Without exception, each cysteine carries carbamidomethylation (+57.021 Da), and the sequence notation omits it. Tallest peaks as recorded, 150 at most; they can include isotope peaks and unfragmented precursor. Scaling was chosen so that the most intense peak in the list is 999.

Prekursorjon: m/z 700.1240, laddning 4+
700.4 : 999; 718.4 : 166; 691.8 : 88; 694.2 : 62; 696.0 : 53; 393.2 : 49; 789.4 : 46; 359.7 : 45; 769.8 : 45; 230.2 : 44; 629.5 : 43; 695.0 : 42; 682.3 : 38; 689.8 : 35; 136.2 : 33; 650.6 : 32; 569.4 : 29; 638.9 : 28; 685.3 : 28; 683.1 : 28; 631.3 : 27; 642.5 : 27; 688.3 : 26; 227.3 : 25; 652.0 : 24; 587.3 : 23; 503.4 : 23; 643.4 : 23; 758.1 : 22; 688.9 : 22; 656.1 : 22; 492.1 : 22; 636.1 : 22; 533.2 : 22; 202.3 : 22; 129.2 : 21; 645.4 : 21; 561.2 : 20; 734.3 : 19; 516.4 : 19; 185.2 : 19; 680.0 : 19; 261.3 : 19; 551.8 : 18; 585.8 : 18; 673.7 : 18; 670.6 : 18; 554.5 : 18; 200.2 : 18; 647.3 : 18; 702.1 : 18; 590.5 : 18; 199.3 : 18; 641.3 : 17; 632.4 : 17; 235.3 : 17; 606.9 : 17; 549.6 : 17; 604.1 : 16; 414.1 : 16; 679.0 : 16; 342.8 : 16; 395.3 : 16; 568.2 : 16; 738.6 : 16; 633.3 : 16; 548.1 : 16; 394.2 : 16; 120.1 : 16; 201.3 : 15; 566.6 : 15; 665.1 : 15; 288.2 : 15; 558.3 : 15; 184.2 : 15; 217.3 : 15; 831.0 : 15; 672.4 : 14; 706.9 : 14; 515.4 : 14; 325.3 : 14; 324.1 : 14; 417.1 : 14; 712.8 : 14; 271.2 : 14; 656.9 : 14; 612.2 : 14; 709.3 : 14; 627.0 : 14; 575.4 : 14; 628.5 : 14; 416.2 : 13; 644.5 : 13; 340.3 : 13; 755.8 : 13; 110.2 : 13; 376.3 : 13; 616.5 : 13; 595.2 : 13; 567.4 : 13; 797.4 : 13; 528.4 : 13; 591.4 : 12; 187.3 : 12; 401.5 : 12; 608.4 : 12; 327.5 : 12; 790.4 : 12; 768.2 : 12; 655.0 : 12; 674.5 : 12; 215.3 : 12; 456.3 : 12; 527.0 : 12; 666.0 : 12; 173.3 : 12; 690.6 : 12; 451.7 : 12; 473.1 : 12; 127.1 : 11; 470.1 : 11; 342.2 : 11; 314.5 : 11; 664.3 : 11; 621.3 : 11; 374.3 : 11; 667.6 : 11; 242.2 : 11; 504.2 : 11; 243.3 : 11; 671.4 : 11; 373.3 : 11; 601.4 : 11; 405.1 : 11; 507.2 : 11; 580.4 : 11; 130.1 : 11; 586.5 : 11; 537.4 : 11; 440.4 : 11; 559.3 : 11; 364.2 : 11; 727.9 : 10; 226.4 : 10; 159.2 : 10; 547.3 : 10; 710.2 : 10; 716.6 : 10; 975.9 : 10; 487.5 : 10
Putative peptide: NDYVK(+43.01)ALPGHLKPFETLLSQNQGGK (prob. 0.65) or NDYVKALPGHLK(+43.01)PFETLLSQNQGGK (prob. 0.15)
The doubt is over which residue is modified.
Fragment matches, assuming the first: 110.2: imm. H | 120.1: imm. F | 136.2: imm. Y | 230.2: b_2 | 261.3: y_3 | 393.2: b_3 | 394.2: b_3 M+1 | 503.4: y_5 | 631.3: y_6 | 694.2: b_18³⁺ | 696.0: precursor-H2O⁴⁺ | 718.4: y_7

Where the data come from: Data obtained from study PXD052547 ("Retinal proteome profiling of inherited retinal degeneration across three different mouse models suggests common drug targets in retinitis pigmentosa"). Sample origin: Mus musculus. Protease for the digest: trypsin. Acquired on Orbitrap Fusion Lumos with HCD. Fragment tolerance: 0.5 m/z.